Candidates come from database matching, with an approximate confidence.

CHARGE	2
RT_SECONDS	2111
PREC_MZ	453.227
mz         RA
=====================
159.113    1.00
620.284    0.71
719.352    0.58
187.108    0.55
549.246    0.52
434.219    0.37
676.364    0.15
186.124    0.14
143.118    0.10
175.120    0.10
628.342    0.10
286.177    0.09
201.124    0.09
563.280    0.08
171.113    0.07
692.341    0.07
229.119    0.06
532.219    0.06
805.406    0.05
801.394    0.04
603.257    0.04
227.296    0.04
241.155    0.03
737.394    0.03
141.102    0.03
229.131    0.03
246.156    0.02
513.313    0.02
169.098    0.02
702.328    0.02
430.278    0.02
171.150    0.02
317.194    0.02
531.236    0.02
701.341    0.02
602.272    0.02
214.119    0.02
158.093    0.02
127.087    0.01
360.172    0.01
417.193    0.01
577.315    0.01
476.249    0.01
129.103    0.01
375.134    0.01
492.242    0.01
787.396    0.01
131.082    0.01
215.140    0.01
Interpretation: SVVAN[Deamidated]GMAR, 99%
Calculated mass: 904.4437 Da
Share of listed intensity explained: 80%
Residues whose order the peaks leave open: S1-V2, G6-M7
Fragment annotation: 159.11 = a2; 620.28 = y6; 719.35 = y7; 187.11 = b2; 549.25 = y5; 434.22 = y4; 143.12 = internal VA-CO; 175.12 = y1; 286.18 = b3; 171.11 = internal VA; 532.22 = y5-NH3; 801.39 = y8-NH3; 603.26 = y6-NH3; 229.13 = y2-NH3; 246.16 = y2; 169.10 = b2-H2O; 702.33 = y7-NH3; 158.09 = y1-NH3; 417.19 = y4-NH3; 375.13 = internal AN[Deamidated]GM

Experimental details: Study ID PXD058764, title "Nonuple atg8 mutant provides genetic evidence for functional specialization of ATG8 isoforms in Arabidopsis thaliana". Organism: Arabidopsis thaliana. Sample details: strain: Col-0; material: seedlings, 7-day-old; extract: streptavidin pull-down of biotinylated proteins, on-bead trypsin digest. Protease used: trypsin. Data were collected with HCD fragmentation on Orbitrap Exploris 480.